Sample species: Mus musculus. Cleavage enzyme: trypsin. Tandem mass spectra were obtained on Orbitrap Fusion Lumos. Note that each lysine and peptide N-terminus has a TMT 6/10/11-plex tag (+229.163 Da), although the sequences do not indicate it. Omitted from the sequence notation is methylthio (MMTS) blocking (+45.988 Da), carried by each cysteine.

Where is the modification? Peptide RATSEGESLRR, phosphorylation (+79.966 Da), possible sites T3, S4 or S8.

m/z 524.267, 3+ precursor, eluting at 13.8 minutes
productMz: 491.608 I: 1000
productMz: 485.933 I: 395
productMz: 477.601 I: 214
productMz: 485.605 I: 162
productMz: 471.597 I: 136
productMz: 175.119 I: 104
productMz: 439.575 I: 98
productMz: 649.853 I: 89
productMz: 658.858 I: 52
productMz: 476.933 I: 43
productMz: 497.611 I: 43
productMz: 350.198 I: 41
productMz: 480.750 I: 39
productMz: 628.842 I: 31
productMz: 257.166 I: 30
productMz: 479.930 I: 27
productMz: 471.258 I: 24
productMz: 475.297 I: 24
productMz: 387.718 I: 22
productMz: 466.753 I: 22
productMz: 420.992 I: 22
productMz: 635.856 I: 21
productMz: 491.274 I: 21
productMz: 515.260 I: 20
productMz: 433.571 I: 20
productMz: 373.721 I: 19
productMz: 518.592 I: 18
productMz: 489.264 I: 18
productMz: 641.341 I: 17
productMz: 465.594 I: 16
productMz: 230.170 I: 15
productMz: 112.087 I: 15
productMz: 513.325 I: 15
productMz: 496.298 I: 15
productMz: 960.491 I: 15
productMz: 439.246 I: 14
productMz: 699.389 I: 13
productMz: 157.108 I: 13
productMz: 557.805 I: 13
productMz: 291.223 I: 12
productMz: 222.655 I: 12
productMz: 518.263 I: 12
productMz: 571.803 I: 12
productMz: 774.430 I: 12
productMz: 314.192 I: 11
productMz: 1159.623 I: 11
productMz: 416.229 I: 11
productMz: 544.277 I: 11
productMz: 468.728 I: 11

Supporting ion data: b(5)++ at 387.718, b(7)++ at 480.750 and b(7) at 960.491. Fit: S8, not S4. The observation of b(5)++ at 387.718, b(7)++ at 480.750 and b(7) at 960.491 is consistent with S8 and inconsistent with T3. The modification is located at S8, i.e. RATSEGES(+79.97)LRR.

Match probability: 0.99
Annotated peaks: 491.608 -> parent-H3PO4+++, 175.119 -> y(1), 649.853 -> b(10)-H3PO4++, 350.198 -> y(6)-H3PO4++, 480.750 -> b(7)++, 257.166 -> y(4)-H3PO4++, 387.718 -> b(5)++, 515.260 -> b(8)-H3PO4++, 518.592 -> parent-NH3+++, 230.170 -> intact tag, 112.087 -> R-NH3 immonium, 513.325 -> y(4)-H3PO4, 960.491 -> b(7), 699.389 -> y(6)-H3PO4, 157.108 -> y(1)-H2O, 222.655 -> y(3)++, 518.263 -> parent-H2O+++, 571.803 -> b(9)-H3PO4++, 774.430 -> b(5), 314.192 -> y(2)-NH3, 416.229 -> b(6)++, 544.277 -> y(10)-H3PO4++